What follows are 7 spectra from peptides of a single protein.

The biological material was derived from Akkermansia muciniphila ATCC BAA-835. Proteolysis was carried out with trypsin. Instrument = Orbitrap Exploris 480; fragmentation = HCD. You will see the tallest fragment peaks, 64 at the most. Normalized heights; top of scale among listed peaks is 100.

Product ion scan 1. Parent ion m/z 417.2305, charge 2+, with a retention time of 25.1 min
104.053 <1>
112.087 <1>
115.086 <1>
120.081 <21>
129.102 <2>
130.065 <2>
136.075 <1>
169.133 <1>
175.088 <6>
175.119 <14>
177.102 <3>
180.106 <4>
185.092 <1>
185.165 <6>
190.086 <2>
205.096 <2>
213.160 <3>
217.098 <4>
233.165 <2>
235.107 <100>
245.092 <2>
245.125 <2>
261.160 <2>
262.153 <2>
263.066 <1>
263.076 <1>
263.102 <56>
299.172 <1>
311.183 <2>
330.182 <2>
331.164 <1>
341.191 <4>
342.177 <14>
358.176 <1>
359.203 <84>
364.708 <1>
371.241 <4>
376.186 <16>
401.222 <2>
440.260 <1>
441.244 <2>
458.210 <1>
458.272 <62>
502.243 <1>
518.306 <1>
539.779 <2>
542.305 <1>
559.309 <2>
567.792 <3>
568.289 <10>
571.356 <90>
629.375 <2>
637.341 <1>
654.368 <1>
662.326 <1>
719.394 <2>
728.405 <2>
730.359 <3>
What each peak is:
  235.107 a2
  571.356 y5
  359.203 y3
  458.272 y4
  263.102 b2
  120.081 imm F
  376.186 b3
  342.177 y3-NH3
  175.119 y1
  185.165 int(LV-CO)
  341.191 y3-H2O
  213.160 int(LV)
  441.244 y4-NH3
  261.160 int(FL)
  245.125 y2-NH3
  233.165 int(FL-CO)
  245.092 b2-H2O
  262.153 y2
  185.092 int(PS)
  112.087 imm R-NH3
  440.260 y4-H2O
  358.176 b3-H2O
First choice: DFLVPSR (prob. 0.99)

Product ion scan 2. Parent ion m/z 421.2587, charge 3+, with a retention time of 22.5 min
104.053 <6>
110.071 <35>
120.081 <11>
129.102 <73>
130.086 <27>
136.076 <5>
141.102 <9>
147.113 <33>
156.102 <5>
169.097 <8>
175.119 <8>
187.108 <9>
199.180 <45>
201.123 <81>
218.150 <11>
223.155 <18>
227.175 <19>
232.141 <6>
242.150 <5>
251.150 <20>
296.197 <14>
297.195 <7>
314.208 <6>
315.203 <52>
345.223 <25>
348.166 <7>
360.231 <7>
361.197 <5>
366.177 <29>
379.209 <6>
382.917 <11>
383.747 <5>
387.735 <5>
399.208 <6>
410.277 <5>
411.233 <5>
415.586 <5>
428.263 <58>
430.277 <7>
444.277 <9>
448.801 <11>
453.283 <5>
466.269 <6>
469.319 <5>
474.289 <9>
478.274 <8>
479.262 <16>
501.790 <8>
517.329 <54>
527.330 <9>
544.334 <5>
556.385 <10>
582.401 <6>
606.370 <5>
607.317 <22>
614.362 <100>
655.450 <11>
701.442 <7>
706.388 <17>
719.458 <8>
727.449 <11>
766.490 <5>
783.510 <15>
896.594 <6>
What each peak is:
  201.123 a2
  129.102 y1-H2O
  517.329 y9 2+
  315.203 y3
  110.071 imm H
  147.113 y1
  366.177 b3
  130.086 y1-NH3
  345.223 y9 3+
  607.317 b5
  251.150 int(IH)
  223.155 int(IH-CO)
  706.388 b6
  479.262 b4
  783.510 y7
  218.150 y2
  655.450 y6
  382.917 y10 3+
  448.801 y8 2+
  556.385 y5
  141.102 int(PA-CO)
  474.289 b8 2+
  169.097 int(PA)
  478.274 int(HIQV)
  297.195 y3-H2O
  348.166 b3-H2O
  379.209 int(HIQ)
  896.594 y8
  383.747 y7-NH3 2+
  410.277 y4-H2O
  766.490 y7-NH3
  415.586 precursor-NH3 3+
  242.150 int(IQ)
First choice: DIHIQVKLPAK (prob. 0.99)
Looks chimeric with: LLSVPVGR, 2+, precursor 420.77. Ions: y1 175.119, b2 227.175, y2 232.141, b3 314.208, y4 428.263, y5 527.330, y6 614.362, y7 727.449

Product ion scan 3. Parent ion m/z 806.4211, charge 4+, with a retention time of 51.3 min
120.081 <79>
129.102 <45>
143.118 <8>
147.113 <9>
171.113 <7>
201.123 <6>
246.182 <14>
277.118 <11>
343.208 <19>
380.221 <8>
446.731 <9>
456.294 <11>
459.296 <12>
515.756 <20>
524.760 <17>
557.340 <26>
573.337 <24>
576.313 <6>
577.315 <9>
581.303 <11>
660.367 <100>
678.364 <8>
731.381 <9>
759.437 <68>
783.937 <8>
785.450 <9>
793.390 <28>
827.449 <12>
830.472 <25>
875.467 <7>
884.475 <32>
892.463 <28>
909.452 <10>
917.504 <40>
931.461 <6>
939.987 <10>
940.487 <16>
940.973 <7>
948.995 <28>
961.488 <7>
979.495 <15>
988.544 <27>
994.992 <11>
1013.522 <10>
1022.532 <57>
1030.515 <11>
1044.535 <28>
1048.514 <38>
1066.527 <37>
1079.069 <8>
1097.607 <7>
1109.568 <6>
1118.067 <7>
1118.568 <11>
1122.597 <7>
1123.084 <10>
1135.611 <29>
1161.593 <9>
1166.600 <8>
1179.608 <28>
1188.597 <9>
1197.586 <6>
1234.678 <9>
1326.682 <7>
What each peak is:
  660.367 y7
  120.081 imm F
  759.437 y8
  1022.532 y20 2+
  129.102 y1-H2O
  917.504 y10
  1048.514 b10-H2O
  1066.527 b10
  884.475 y18 2+
  1135.611 y12
  793.390 b7
  1179.608 b11
  948.995 y19 2+
  1044.535 b19 2+
  892.463 b8
  988.544 y11
  830.472 y9
  573.337 y6
  524.760 b10-H2O 2+
  940.487 y19-NH3 2+
  979.495 b9
  246.182 y2
  459.296 y5
  827.449 y17 2+
  277.118 int(FE)
  1118.568 b20 2+ M+1
  994.992 b18 2+
  581.303 b11-H2O 2+
  1013.522 y20-H2O 2+
  939.987 y19-H2O 2+
  1234.678 y13
  1188.597 b22-NH3 2+
  1161.593 b11-H2O
  147.113 y1
  577.315 b5
  446.731 b8 2+
  143.118 int(AV-CO)
  380.221 y8 2+
  1079.069 y21 2+
  783.937 y16 2+
  678.364 b6
  171.113 int(AV)
  961.488 b9-H2O
  1118.067 b20 2+
  875.467 y18-H2O 2+
  1122.597 y22 2+
  1326.682 b12
  201.123 int(SI)
First choice: FGMKLTDVSSIFENSGFKVFASAVSNGGVVK (prob. 0.99)

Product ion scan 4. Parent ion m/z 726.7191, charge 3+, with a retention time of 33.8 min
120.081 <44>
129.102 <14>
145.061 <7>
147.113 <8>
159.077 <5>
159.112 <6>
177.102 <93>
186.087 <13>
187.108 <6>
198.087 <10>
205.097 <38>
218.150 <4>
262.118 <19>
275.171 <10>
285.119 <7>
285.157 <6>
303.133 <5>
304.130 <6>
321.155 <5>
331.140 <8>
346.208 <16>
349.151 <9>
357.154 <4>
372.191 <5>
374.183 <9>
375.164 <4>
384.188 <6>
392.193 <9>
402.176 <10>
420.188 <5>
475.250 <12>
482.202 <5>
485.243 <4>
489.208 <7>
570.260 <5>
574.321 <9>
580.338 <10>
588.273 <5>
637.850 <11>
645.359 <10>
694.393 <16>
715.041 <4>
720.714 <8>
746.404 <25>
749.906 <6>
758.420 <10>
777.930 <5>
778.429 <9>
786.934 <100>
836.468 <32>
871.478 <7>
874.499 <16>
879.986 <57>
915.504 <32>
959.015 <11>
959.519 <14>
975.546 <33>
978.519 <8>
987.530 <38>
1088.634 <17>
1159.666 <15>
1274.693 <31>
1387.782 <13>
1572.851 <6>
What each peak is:
  786.934 y16 2+
  177.102 a2
  879.986 y18 2+
  120.081 imm F
  987.530 y21 2+
  205.097 b2
  975.546 y10
  836.468 y17 2+
  915.504 y19 2+
  1274.693 y13
  746.404 y8
  262.118 b3
  1088.634 y11
  346.208 y4
  874.499 y9
  694.393 y14 2+
  1159.666 y12
  129.102 y1-H2O
  959.519 y20 2+ M+1
  1387.782 y14
  186.087 int(GQ)
  475.250 y5
  959.015 y20 2+
  637.850 y13 2+
  580.338 y12 2+
  402.176 b5-H2O
  275.171 y3
  758.420 y15 2+
  645.359 y7
  349.151 b4
  392.193 a5
  574.321 y6
  978.519 y21-H2O 2+
  331.140 b4-H2O
  147.113 y1
  720.714 precursor-H2O 3+
  489.208 b6-H2O
  145.061 int(GS)
  871.478 y18-NH3 2+
  749.906 y15-NH3 2+
  1572.851 y16
  187.108 int(SV)
  285.157 int(VGQ)
  159.112 int(SV-CO)
  420.188 b5
  588.273 b7-H2O
  321.155 a4
  159.077 int(SA)
  777.930 y16-H2O 2+
  218.150 y2
First choice: GFGSASVGQIDALTKTAVEAGAK (prob. 0.99)

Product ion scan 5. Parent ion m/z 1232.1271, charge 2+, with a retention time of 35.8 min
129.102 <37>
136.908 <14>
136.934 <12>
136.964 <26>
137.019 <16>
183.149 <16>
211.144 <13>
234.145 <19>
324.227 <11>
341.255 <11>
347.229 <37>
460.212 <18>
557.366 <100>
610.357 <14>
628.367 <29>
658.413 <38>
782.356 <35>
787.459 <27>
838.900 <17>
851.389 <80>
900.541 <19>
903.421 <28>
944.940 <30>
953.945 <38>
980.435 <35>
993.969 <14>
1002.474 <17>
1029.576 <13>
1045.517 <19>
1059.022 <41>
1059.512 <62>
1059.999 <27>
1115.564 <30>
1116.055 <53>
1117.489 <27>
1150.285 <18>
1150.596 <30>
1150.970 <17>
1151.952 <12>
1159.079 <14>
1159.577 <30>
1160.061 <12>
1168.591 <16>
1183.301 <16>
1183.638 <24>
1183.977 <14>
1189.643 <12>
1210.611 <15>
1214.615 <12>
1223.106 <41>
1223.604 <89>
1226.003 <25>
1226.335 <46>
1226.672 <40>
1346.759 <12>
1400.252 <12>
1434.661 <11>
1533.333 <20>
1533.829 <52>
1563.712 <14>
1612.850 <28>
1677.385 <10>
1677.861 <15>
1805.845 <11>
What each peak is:
  557.366 y5
  1223.604 precursor-NH3 2+
  851.389 b7
  1223.106 precursor-H2O 2+
  1059.022 b18 2+
  953.945 b16 2+
  658.413 y6
  129.102 y1-H2O
  347.229 y3
  980.435 b8
  782.356 b13 2+
  1115.564 b19 2+
  944.940 b16-H2O 2+
  1159.577 b20 2+ M+1
  903.421 b15 2+
  1612.850 y14
  1117.489 b9
  787.459 y7
  900.541 y8
  234.145 y2
  460.212 b4
  838.900 b14 2+
  1002.474 b17 2+
  183.149 int(PI-CO)
  1563.712 b13
  1159.079 b20 2+
  993.969 b17-NH3 2+
  1029.576 y9
  211.144 int(PI)
  1346.759 y12
  1434.661 b12
  1805.845 b15
  324.227 int(PIL)
First choice: STRDYLDEHGFLEIETPILSK (prob. 0.99)

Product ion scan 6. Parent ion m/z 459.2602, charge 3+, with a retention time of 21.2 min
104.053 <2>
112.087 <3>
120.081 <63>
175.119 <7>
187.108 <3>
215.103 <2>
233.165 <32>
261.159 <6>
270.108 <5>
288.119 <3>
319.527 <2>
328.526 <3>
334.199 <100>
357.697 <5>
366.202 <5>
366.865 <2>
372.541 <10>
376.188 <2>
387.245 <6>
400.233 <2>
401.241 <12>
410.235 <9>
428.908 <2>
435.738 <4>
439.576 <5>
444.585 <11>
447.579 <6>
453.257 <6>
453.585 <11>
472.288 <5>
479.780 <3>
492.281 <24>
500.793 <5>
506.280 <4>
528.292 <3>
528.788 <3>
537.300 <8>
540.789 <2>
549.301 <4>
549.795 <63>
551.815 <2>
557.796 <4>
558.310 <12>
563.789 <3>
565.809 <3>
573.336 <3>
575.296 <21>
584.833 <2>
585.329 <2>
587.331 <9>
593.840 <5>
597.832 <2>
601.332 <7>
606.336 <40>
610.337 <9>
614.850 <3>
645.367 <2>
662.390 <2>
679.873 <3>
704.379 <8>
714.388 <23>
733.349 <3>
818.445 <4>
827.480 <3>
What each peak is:
  334.199 y8 3+
  120.081 imm F
  549.795 y9-NH3 2+
  606.336 y10-NH3 2+
  233.165 a2
  492.281 y8-NH3 2+
  575.296 y5
  401.241 b6 2+
  558.310 y9 2+
  453.585 precursor-NH3 3+
  372.541 y9 3+
  410.235 y10 3+
  175.119 y1
  601.332 b10 2+
  261.159 b2
  453.257 precursor-H2O 3+
  500.793 y8 2+
  366.202 y6 2+
  435.738 y7-NH3 2+
  549.301 y9-H2O 2+
  112.087 imm R-NH3
  614.850 y10 2+
  565.809 b9 2+
  376.188 b3
  645.367 b5
  104.053 imm M
First choice: FLDLRRPTMAR (prob. 0.99)

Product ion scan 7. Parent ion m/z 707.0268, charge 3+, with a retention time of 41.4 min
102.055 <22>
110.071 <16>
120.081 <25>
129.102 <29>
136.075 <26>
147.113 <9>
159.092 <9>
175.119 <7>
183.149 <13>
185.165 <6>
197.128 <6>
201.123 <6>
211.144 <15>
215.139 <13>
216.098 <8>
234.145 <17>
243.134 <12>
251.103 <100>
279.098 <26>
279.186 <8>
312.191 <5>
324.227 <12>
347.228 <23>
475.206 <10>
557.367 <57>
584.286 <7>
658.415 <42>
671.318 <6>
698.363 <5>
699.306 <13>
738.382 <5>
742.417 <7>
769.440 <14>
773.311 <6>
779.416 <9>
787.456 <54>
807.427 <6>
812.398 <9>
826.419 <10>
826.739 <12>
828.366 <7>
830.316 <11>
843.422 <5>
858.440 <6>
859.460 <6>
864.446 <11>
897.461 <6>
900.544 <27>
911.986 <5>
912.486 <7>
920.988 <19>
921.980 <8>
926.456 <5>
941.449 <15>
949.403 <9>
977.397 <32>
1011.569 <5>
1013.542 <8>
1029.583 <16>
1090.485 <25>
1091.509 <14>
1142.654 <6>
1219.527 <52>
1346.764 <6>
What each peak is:
  251.103 a2
  557.367 y5
  787.456 y7
  1219.527 b10
  658.415 y6
  977.397 b8
  129.102 y1-H2O
  900.544 y8
  136.075 imm Y
  279.098 b2
  120.081 imm F
  1090.485 b9
  347.228 y3
  102.055 imm E
  920.988 y16 2+
  234.145 y2
  110.071 imm H
  1029.583 y9
  211.144 int(PI)
  769.440 y7-H2O
  215.139 int(LE-CO)
  183.149 int(PI-CO)
  243.134 int(LE)
  324.227 int(PIL)
  864.446 y15 2+
  147.113 y1
  949.403 a8
  279.186 y5 2+
  742.417 y13 2+
  912.486 y16-H2O 2+ M+1
  201.123 int(LS)
  773.311 b6
  1346.764 y12
  1011.569 y9-H2O
  312.191 int(TPI)
  911.986 y16-H2O 2+
First choice: DYLDEHGFLEIETPILSK (prob. 0.99)

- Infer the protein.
  Aspartate--tRNA(Asp/Asn) ligase (aspS, B2UKU7).

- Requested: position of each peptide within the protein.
  FLDLRRPTMAR (135-145), STRDYLDEHGFLEIETPILSK (156-176), DYLDEHGFLEIETPILSK (159-176), DFLVPSR (184-190), FGMKLTDVSSIFENSGFKVFASAVSNGGVVK (298-328), GFGSASVGQIDALTKTAVEAGAK (334-356), DIHIQVKLPAK (586-596).

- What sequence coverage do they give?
  104 of 597 residues; coverage 17%.